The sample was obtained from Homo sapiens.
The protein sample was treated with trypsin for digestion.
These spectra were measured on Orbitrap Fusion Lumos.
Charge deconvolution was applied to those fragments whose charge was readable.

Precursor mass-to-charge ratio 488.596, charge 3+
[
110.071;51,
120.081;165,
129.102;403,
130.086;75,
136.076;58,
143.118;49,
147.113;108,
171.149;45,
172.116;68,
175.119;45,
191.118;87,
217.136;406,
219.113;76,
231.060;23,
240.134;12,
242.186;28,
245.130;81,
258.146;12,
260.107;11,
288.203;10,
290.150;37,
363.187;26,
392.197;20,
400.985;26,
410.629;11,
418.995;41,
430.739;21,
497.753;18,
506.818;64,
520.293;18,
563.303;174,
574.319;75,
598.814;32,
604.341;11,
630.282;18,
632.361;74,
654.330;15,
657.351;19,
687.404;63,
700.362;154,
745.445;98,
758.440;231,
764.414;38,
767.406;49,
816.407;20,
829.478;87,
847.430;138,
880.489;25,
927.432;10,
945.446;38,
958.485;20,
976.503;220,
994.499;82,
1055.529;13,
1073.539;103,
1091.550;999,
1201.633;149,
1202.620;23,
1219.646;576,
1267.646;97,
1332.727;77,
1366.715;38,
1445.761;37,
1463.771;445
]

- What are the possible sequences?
  MIKPFFHSLSEK (prob. 99%)

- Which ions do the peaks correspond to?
  1091.550 [y9]; 1219.646 [y10]; 1463.771 [p]; 217.136 [a2]; 129.102 [y1-H2O]; 563.303 [y5]; 120.081 [F immonium]; 700.362 [y6]; 1201.633 [y10-H2O]; 847.430 [y7]; 147.113 [y1]; 1073.539 [y9-H2O]; 994.499 [y8]; 245.130 [b2]; 1332.727 [y11]; 130.086 [y1-NH3]; 110.071 [H immonium]; 764.414 [b6]; 242.186 [int IK]; 363.187 [y3]; 1202.620 [y10-NH3]; 392.197 [int PFF]; 497.753 [y8(2+)]; 520.293 [int KPFF]; 258.146 [y2-H2O]

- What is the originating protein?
  Thioredoxin (TXN, P10599), residues 37 to 48.

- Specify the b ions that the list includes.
  b2 and b6.

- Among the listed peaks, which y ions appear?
  y1, y3, y5, y6, y7, y8, y9, y10 and y11.

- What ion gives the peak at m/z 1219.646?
  The peak at m/z 1219.646 comes from y10, that is, the last 10 residues (KPFFHSLSEK), charge 1+.